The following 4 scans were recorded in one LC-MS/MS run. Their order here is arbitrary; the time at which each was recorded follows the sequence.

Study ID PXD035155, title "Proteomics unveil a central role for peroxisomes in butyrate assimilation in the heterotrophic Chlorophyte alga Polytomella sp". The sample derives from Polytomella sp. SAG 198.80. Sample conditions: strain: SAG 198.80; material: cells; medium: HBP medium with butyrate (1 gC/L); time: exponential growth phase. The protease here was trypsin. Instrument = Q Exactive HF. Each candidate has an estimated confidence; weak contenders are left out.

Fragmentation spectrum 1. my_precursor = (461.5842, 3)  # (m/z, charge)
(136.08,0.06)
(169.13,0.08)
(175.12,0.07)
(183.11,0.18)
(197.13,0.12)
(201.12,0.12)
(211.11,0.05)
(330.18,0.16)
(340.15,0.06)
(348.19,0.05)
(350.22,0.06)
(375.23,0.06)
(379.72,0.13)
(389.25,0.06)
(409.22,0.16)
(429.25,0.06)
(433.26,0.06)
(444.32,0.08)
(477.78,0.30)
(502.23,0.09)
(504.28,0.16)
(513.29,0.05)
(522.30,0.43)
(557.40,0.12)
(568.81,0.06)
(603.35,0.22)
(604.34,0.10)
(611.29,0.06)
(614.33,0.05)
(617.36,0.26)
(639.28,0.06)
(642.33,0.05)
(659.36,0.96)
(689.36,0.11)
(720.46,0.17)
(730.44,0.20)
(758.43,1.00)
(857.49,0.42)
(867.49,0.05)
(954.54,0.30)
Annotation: 175.12 y1+, 409.22 y3+, 522.30 y4+, 659.36 y5+, 330.18 y5++, 758.43 y6+, 379.72 y6++, 857.49 y7+, 429.25 y7++, 954.54 y8+, 477.78 y8++, 513.29 y9++, 642.33 y5-NH3+, 568.81 y10-H2O++, 211.11 b2-H2O+, 340.15 b3-H2O+, 201.12 a2+, 169.13 int. PV-CO, 197.13 int. PV, 348.19 int. LFS, 350.22 int. VHL, 433.26 int. PVVH
Likeliest peptide: EVEAPVVHLFSR
Confidence: firm
Eluted at 33.5 min

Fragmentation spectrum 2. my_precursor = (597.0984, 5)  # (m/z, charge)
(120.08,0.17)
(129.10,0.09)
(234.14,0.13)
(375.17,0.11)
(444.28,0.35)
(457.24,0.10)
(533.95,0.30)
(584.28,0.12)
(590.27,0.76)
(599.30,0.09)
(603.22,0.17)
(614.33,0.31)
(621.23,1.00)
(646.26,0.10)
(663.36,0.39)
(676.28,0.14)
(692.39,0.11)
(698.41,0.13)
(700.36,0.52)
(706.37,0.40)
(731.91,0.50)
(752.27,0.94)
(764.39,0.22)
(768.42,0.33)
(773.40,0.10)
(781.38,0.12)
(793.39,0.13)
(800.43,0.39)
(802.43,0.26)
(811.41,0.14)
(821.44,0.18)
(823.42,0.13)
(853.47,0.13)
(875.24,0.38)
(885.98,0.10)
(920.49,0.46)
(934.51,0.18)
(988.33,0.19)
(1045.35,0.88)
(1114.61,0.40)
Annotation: 234.14 y2+, 444.28 y4+, 692.39 y6+, 821.44 y7+, 934.51 y8+, 731.91 y13++, 800.43 y14++, 533.95 y14+++, 614.33 y17+++, 663.36 y18+++, 706.37 y19+++, 375.17 b3+, 621.23 b5+, 752.27 b6+, 129.10 y1-H2O+, 1114.61 y10-CH4SO+, 603.22 b5-H2O+, 120.08 imm(F)
Likeliest peptide: KDMMDMLEFAGLHGVKPM[Oxidation]IETFPLSK
Confidence: firm
Eluted at 50.7 min

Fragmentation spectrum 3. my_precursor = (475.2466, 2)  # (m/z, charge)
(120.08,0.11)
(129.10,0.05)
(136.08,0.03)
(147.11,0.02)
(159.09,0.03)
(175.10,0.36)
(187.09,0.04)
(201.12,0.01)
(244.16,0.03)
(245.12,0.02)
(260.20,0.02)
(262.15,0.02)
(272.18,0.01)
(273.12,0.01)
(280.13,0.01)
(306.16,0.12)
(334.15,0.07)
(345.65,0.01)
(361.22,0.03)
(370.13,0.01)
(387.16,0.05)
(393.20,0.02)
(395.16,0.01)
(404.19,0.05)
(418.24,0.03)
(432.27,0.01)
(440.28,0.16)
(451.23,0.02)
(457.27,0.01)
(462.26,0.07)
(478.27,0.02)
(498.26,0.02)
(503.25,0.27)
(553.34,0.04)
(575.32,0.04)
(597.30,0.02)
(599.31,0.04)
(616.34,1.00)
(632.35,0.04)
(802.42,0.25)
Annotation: 404.19 y3+, 503.25 y4+, 616.34 y5+, 802.42 y6+, 334.15 b2+, 273.12 y2-NH3+, 387.16 y3-NH3+, 599.31 y5-NH3+, 393.20 y6-NH3++, 306.16 a2+, 120.08 imm(F), 159.09 imm(W)
Likeliest peptide: FWLVNDR
Confidence: firm
Eluted at 33.5 min

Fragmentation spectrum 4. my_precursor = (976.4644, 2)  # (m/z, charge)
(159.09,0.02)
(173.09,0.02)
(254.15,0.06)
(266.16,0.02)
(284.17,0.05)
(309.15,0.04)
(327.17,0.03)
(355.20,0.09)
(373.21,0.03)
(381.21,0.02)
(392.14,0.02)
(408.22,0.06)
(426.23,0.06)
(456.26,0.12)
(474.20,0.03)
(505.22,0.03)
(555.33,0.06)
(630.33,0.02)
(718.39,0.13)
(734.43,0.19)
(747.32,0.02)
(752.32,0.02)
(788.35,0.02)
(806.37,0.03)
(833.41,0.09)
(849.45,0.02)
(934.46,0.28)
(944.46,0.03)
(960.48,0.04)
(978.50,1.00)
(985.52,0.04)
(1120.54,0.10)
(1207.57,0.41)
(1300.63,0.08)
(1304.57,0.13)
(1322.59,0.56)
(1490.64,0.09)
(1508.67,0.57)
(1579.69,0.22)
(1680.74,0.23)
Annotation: 284.17 y2+, 456.26 y4+, 555.33 y5+, 718.39 y6+, 833.41 y7+, 934.46 y8+, 1120.54 y9+, 1207.57 y10+, 1322.59 y11+, 1508.67 y12+, 1579.69 y13+, 1680.74 y14+, 173.09 b2+, 373.21 b4+, 630.33 b6+, 266.16 y2-H2O+, 1304.57 y11-H2O+, 254.15 b3-H2O+, 355.20 b4-H2O+, 426.23 b5-H2O+, 474.20 int. TAWD, 159.09 imm(W)
Likeliest peptide: ATVTAWDSWTDYVTAHK
Confidence: firm
Eluted at 43.6 min